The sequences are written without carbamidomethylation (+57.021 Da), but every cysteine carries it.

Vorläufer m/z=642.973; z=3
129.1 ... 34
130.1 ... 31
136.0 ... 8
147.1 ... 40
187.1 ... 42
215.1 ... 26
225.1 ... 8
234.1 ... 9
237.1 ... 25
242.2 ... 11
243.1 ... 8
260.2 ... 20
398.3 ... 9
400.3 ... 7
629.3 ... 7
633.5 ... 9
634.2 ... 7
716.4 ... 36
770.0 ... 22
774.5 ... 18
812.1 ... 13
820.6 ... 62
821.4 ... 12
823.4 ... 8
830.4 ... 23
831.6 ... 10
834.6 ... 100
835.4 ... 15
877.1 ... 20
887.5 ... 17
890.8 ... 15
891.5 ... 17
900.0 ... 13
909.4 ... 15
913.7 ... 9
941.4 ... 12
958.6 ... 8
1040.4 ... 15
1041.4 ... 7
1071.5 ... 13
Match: TYDRDNSGMIDRNELK
Probability correct: 0.99
Formula: C78H127N25O30S; Theoretical neutral mass: 1925.8901 Da; Bonds covered: 6 of 15; Observed mass: 1925.897 Da; Order not shown by the fragments: Y2-G8, I10-N13
Annotated peaks:
129.1 ... 34 = y1-18
130.1 ... 31 = ?
136.0 ... 8 = Imm-Y
147.1 ... 40 = y1
187.1 ... 42 = ?
215.1 ... 26 = ?
225.1 ... 8 = ?
234.1 ... 9 = ?
237.1 ... 25 = a2
242.2 ... 11 = y2-18
243.1 ... 8 = ?
260.2 ... 20 = y2
398.3 ... 9 = ?
400.3 ... 7 = ?
629.3 ... 7 = ?
633.5 ... 9 = ?
634.2 ... 7 = b5-17
716.4 ... 36 = ?
770.0 ... 22 = b13^2
774.5 ... 18 = y6 or y13^2
812.1 ... 13 = ?
820.6 ... 62 = ?
821.4 ... 12 = ?
823.4 ... 8 = ?
830.4 ... 23 = ?
831.6 ... 10 = ?
834.6 ... 100 = b14^2
835.4 ... 15 = ?
877.1 ... 20 = ?
887.5 ... 17 = y7
890.8 ... 15 = b15^2
891.5 ... 17 = ?
900.0 ... 13 = ?
909.4 ... 15 = b8
913.7 ... 9 = y15^2
941.4 ... 12 = ?
958.6 ... 8 = ?
1040.4 ... 15 = b9
1041.4 ... 7 = b9 M+1
1071.5 ... 13 = ?

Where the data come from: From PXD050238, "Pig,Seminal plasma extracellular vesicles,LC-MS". Species: Sus scrofa domesticus. Sample details: strain: Yorkshire; material: seminal plasma extracellular vesicles; extract: ultracentrifugation-isolated vesicles, urea lysis, FASP trypsin digest. Cleaved with trypsin. MS/MS on Orbitrap Fusion, fragmentation by HCD. The fragment scans are low resolution (about ±0.5 m/z).